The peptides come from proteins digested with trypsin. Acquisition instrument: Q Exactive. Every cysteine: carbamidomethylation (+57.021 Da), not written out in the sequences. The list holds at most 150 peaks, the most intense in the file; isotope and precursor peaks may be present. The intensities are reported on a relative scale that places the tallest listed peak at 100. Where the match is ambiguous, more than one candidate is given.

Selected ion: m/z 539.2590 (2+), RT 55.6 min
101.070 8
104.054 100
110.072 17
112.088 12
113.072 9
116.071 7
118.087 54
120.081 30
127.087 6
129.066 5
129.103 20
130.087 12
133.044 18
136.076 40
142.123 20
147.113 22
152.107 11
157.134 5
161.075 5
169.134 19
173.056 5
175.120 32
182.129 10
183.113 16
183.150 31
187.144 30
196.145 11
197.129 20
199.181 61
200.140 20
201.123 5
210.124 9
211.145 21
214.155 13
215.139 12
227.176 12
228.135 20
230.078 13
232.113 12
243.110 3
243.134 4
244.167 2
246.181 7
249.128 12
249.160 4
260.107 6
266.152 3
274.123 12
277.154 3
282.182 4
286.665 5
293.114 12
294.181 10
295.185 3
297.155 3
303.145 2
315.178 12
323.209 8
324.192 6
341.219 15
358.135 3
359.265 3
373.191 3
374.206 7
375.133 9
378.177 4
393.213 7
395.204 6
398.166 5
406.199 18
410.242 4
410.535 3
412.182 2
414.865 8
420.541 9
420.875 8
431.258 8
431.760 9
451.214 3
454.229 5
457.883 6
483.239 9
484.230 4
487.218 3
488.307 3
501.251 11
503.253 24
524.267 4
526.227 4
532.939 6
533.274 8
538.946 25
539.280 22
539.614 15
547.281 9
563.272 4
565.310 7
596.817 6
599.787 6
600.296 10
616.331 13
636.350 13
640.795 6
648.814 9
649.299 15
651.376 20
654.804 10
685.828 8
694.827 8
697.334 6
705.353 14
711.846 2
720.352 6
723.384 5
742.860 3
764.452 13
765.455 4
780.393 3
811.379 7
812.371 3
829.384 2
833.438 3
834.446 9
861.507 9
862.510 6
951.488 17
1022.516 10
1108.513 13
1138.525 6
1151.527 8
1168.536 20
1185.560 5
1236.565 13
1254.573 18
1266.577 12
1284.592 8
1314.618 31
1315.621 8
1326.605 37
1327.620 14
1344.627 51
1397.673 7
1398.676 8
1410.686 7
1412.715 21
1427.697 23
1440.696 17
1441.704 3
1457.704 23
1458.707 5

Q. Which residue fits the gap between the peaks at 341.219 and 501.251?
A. Gap of 160.032 observed, consistent with residue mass 160.031 for cysteine (C) with carbamidomethylation.

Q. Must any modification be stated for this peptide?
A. Nope.

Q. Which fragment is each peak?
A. 101.070 a1 | 104.054 imm(M) | 118.087 y1 | 133.044 imm(C(cam)) | 200.140 a2 | 210.124 b2-18 | 228.135 b2 | 249.128 y2 | 323.209 b3-18 | 324.192 b3-17 | 341.219 b3 | 483.239 b4-18 | 501.251 b4 | 697.334 b6-18 | 811.379 b8-18 | 812.371 b8-17 | 829.384 b8

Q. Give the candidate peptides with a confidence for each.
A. QVLCVDGGMV [0.99]

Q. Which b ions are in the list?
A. b2, b3, b4 and b8.

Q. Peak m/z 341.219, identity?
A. What appears at m/z 341.219 is b3, namely the first 3 residues (QVL), charge 1+.